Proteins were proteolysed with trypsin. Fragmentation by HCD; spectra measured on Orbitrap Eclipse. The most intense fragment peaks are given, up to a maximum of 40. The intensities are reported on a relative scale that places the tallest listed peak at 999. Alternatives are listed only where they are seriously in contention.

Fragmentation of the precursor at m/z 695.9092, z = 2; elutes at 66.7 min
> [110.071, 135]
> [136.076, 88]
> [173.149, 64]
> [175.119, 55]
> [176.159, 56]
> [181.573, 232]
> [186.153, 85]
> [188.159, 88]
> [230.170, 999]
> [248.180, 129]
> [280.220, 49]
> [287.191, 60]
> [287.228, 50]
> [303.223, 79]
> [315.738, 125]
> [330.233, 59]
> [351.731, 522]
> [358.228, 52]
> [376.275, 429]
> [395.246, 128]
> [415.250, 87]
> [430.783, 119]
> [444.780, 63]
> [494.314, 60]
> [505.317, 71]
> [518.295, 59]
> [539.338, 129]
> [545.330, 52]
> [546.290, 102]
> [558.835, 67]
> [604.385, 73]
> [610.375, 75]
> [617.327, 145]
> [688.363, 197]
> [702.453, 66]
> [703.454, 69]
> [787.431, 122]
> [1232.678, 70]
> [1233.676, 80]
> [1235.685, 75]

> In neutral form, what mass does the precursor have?
The m/z less the proton mass (1.00728), all multiplied by 2, is 1389.804 Da.

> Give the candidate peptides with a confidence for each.
[TMT6plex]-GAGMAAVVEK[TMT6plex] (high, 99%)

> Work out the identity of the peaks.
230.170 (tag ion) | 287.191 (b1) | 330.233 (a2) | 358.228 (b2) | 376.275 (y1) | 415.250 (b3) | 505.317 (y2) | 518.295 (a4) | 546.290 (b4) | 604.385 (y3) | 617.327 (b5) | 688.363 (b6) | 703.454 (y4) | 787.431 (b7)

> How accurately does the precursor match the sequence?
Expected m/z 695.9101; deviation -1.2 ppm.

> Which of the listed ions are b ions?
b1, b2, b3, b4, b5, b6 and b7.

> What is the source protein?
Hexokinase-1 (Hk1, P17710), residues 891 to 900.